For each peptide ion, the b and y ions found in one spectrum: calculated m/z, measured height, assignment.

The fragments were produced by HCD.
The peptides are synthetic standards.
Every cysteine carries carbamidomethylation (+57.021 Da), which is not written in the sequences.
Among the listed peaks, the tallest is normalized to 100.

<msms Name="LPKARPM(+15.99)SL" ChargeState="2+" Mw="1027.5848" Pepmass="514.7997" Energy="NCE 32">
<mzs>132.102 211.144 219.134 405.736 409.731 449.252 458.258 463.222 566.377 619.323 690.360 818.455 915.508</mzs>
<intensities>2 7 2 1 13 4 100 4 2 4 35 35 16</intensities>
<ion>"y1" "b2" "y2" "b7++" "y7++" "b8++" "y8++" "y4" "b5" "y5" "y6" "y7" "y8"</ion>
</msms>

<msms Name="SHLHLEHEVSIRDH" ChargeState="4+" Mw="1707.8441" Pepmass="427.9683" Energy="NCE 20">
<mzs>156.077 225.098 238.124 270.648 271.104 294.666 314.164 328.495 331.502 338.182 359.188 361.517 363.698 374.516 390.528 412.211 427.205 427.717 428.220 428.223 457.897 475.241 480.257 492.238 495.592 496.749 518.599 540.289 541.278 541.773 561.270 585.289 588.325 617.812 627.321 717.368 726.389 855.432</mzs>
<intensities>1 3 1 1 1 1 1 1 1 1 1 1 1 1 1 2 1 3 100 100 2 1 1 2 7 3 1 1 1 1 1 1 1 1 2 1 1 1</intensities>
<ion>"y1" "b2" "b4++" "y4++" "y2" "b5++" "y5++" "b8+++" "y8+++" "b3" "b6++" "b9+++" "y6++" "y9+++" "b10+++" "y10+++" "y3" "b7++" "y7++" "b11+++" "y11+++" "b4" "b12+++" "b8++" "y12+++" "y8++" "b13+++" "y4" "y13+++" "b9++" "y9++" "b10++" "b5" "y10++" "y5" "b6" "y6" "y7"</ion>
</msms>

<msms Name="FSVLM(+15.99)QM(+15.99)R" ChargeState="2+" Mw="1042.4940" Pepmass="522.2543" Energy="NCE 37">
<mzs>175.119 235.108 299.128 322.154 334.176 355.670 405.204 447.260 450.213 597.248 710.332 809.401 896.433</mzs>
<intensities>29 100 9 14 10 37 4 2 43 79 87 21 20</intensities>
<ion>"y1" "b2" "y4++" "y2" "b3" "y5++" "y6++" "b4" "y3" "y4" "y5" "y6" "y7"</ion>
</msms>

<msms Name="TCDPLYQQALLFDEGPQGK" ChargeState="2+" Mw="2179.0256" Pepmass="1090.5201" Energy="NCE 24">
<mzs>147.113 204.134 262.086 332.193 377.113 429.246 474.165 486.267 587.249 615.310 730.337 750.313 797.399 877.405 878.371 902.467 959.981 990.489 1006.430 1039.996 1077.467 1103.573 1174.610 1190.551 1302.669 1303.635 1430.727 1450.703 1565.730 1593.791 1694.773 1706.875 1751.795 1803.928 1918.954</mzs>
<intensities>2 14 15 2 32 16 11 35 37 27 52 70 3 77 37 100 20 72 21 2 26 45 51 24 44 44 59 9 3 30 3 2 2 13 5</intensities>
<ion>"y1" "y2" "b2" "y3" "b3" "y4" "b4" "y5" "b5" "y6" "y7" "b6" "y14++" "y8" "b7" "y16++" "y17++" "y9" "b8" "y18++" "b9" "y10" "y11" "b10" "y12" "b11" "y13" "b12" "b13" "y14" "b14" "y15" "b15" "y16" "y17"</ion>
</msms>

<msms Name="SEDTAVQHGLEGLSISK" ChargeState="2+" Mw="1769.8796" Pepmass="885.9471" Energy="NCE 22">
<mzs>147.113 234.145 347.229 434.261 504.194 603.262 604.366 669.872 720.396 731.321 777.910 812.894 868.380 903.515 1040.573 1167.528 1168.632 1337.633 1424.665 1537.749</mzs>
<intensities>7 48 8 33 12 36 34 9 100 12 53 14 90 58 53 32 61 14 11 12</intensities>
<ion>"y1" "y2" "y3" "y4" "b5" "b6" "y6" "y13++" "y14++" "b7" "y15++" "b16++" "b8" "y9" "y10" "b11" "y11" "b13" "b14" "b15"</ion>
</msms>

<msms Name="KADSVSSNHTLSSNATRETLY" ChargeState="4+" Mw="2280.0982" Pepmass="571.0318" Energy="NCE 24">
<mzs>182.081 200.139 295.165 315.166 427.224 463.720 500.574 501.267 514.244 565.276 570.786 586.291 614.302 629.305 657.818 662.987 681.357 700.682 714.839 750.358 782.404 800.882 853.441 943.454 967.484 993.977</mzs>
<intensities>88 1 5 1 1 3 1 1 7 1 15 3 4 8 4 100 4 33 12 3 8 1 3 1 1 17</intensities>
<ion>"y1" "b2" "y2" "b3" "y7++" "b9++" "b15+++" "b5" "b10++" "y15+++" "b11++" "b17+++" "b12++" "b18+++" "b13++" "b19+++" "y5" "b20+++" "b14++" "b15++" "y6" "b16++" "y7" "b18++" "y8" "b19++"</ion>
</msms>

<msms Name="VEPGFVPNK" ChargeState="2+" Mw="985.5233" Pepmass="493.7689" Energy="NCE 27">
<mzs>147.113 229.118 261.156 358.208 379.713 383.193 444.235 457.277 530.261 604.345 629.329 661.367 758.420 887.462</mzs>
<intensities>1 17 1 11 100 1 1 2 1 2 1 5 32 1</intensities>
<ion>"y1" "b2" "y2" "y3" "y7++" "b4" "y8++" "y4" "b5" "y5" "b6" "y6" "y7" "y8"</ion>
</msms>

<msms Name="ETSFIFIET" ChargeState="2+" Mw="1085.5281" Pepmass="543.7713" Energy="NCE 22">
<mzs>120.066 231.098 249.108 362.192 465.198 509.261 578.282 622.345 725.350 838.435 967.477</mzs>
<intensities>100 41 21 10 8 13 12 3 23 23 8</intensities>
<ion>"y1" "b2" "y2" "y3" "b4" "y4" "b5" "y5" "b6" "b7" "b8"</ion>
</msms>

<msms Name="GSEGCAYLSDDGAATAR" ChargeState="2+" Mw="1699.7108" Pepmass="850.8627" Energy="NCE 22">
<mzs>145.061 175.119 246.156 274.103 331.125 347.204 418.241 489.278 491.155 546.299 562.193 661.326 685.804 714.315 725.256 776.353 778.836 822.352 838.340 863.385 925.372 976.469 1040.399 1139.533 1155.426 1210.570 1212.447 1283.484 1354.522 1370.600 1427.622 1455.569 1526.606</mzs>
<intensities>1 5 8 2 3 13 11 3 9 13 19 11 7 14 24 23 12 2 31 100 7 77 4 62 4 33 1 5 4 4 5 3 1</intensities>
<ion>"b2" "y1" "y2" "b3" "b4" "y3" "y4" "y5" "b5" "y6" "b6" "y7" "y13++" "y14++" "b7" "y8" "y15++" "y16++" "b8" "y9" "b9" "y10" "b10" "y11" "b11" "y12" "b12" "b13" "b14" "y13" "y14" "b15" "b16"</ion>
</msms>

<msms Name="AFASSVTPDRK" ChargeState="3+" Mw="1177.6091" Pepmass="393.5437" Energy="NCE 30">
<mzs>147.113 219.113 258.150 290.150 303.214 308.674 358.208 401.725 418.241 445.241 480.759 515.294 554.293 616.341 715.410 761.383 802.442 889.474 960.511</mzs>
<intensities>5 31 11 5 21 13 1 8 6 14 12 100 2 75 24 4 25 14 1</intensities>
<ion>"y1" "b2" "y4++" "b3" "y2" "y5++" "y6++" "y7++" "y3" "y8++" "y9++" "y4" "y10++" "y5" "y6" "b8" "y7" "y8" "y9"</ion>
</msms>

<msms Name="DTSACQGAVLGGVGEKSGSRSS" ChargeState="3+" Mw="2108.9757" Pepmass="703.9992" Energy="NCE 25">
<mzs>106.050 217.082 304.114 375.151 447.717 525.762 535.182 554.273 580.269 610.815 660.349 663.240 695.868 724.379 788.408 791.299 837.406 868.423 894.428 903.942 947.458 1002.974 1003.451 1107.539</mzs>
<intensities>2 19 4 10 5 4 8 19 4 25 24 4 21 100 61 2 2 86 3 36 42 4 3 5</intensities>
<ion>"y1" "b2" "b3" "b4" "y9++" "y11++" "b5" "y12++" "y6" "y13++" "y14++" "b6" "y15++" "y16++" "y17++" "b8" "y8" "y18++" "y9" "y19++" "y20++" "b21++" "b10" "y12"</ion>
</msms>

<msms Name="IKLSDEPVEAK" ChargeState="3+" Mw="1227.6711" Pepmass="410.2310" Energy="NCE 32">
<mzs>147.113 218.150 242.186 272.160 279.168 347.193 355.270 392.216 442.302 446.261 543.314 557.329 672.356 686.372 787.383 874.415 987.499</mzs>
<intensities>34 77 21 72 5 42 10 1 6 57 100 21 3 15 4 10 3</intensities>
<ion>"y1" "y2" "b2" "y5++" "b5++" "y3" "b3" "b7++" "b4" "y4" "y5" "b5" "y6" "b6" "y7" "y8" "y9"</ion>
</msms>

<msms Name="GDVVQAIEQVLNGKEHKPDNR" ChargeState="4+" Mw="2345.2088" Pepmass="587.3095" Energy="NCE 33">
<mzs>173.056 175.119 251.124 272.124 289.162 315.172 371.193 383.701 404.189 469.588 501.242 512.270 512.274 540.781 555.289 570.288 592.983 597.802 616.662 629.337 648.350 654.344 659.348 692.371 703.879 766.395 767.908 832.429 888.971 895.438 924.490</mzs>
<intensities>15 15 4 91 93 6 28 7 7 3 73 7 7 7 12 10 13 23 24 14 10 100 22 17 39 10 32 62 28 7 37</intensities>
<ion>"b2" "y1" "y4++" "b3" "y2" "y5++" "b4" "y6++" "y3" "y12+++" "y4" "y8++" "y13+++" "y9++" "y14+++" "b6" "y15+++" "y10++" "y16+++" "y5" "b18+++" "y11++" "y17+++" "y18+++" "y12++" "y6" "y13++" "y14++" "y15++" "y7" "y16++"</ion>
</msms>